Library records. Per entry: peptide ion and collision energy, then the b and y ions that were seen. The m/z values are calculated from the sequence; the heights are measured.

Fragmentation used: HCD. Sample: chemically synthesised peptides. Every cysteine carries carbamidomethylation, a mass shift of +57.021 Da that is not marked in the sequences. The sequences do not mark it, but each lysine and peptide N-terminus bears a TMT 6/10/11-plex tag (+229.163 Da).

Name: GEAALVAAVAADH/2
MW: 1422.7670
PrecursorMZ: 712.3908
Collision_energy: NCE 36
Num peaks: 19
156.077 100 y1
271.104 45 y2
287.192 2 b1
342.141 19 y3
413.178 18 y4
416.234 8 b2
487.271 8 b3
512.246 3 y5
558.308 23 b4
583.283 2 y6
654.321 1 y7
671.393 38 b5
770.461 21 b6
841.498 19 b7
912.535 21 b8
1011.604 7 b9
1082.641 4 b10
1153.678 1 b11
1268.705 2 b12

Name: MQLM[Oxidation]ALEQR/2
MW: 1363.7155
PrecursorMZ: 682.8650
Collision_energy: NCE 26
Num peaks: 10
175.119 25 y1
303.178 100 y2
361.211 25 b1
489.269 25 b2
602.353 12 b3
616.341 25 y5
820.426 12 b5
933.510 12 b6
1004.519 12 y8
1062.552 50 b7

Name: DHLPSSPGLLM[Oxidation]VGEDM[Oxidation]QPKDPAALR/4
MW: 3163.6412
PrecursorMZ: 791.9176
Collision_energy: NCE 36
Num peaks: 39
175.119 11 y1
241.632 2 b2²⁺
288.203 2 y2
298.174 6 b3²⁺
345.197 8 b1
346.700 4 b4²⁺
359.240 2 y3
390.216 5 b5²⁺
433.732 10 b6²⁺
482.256 41 b2
510.769 46 b8²⁺
527.330 100 y5
539.282 2 y12³⁺
548.837 12 y8²⁺
567.311 28 b9²⁺
595.340 74 b3
612.867 2 y9²⁺
623.853 15 b10²⁺
642.357 3 y6
686.384 11 y10²⁺
692.393 2 b4
697.371 7 b11²⁺
743.898 4 y11²⁺
767.071 5 y19³⁺
775.416 3 b13²⁺
779.425 8 b5
808.419 4 y12²⁺
836.930 28 y13²⁺
866.457 19 b6
886.464 18 y14²⁺
959.982 11 y15²⁺
1016.524 6 y16²⁺
1020.531 8 b8
1073.066 2 y17²⁺
1083.524 4 b18²⁺
1096.668 7 y8
1101.577 2 y18²⁺
1133.615 8 b9
1150.103 3 y19²⁺

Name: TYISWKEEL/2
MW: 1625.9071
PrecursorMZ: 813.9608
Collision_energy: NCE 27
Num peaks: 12
331.218 29 b1
494.281 21 b2
607.365 36 b3
619.371 29 b6²⁺
683.892 50 b7²⁺
694.397 14 b4
747.445 14 y4
748.414 100 b8²⁺
933.524 14 y5
1020.556 29 y6
1133.640 14 y7
1296.704 21 y8

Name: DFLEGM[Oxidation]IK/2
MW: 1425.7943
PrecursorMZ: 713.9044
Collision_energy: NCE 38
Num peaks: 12
345.197 100 b1
376.276 70 y1
489.360 31 y2
492.266 69 b2
605.350 48 b3
693.417 9 y4
734.392 54 b4
791.414 29 b5
822.459 5 y5
935.543 7 y6
938.449 6 b6
1082.612 2 y7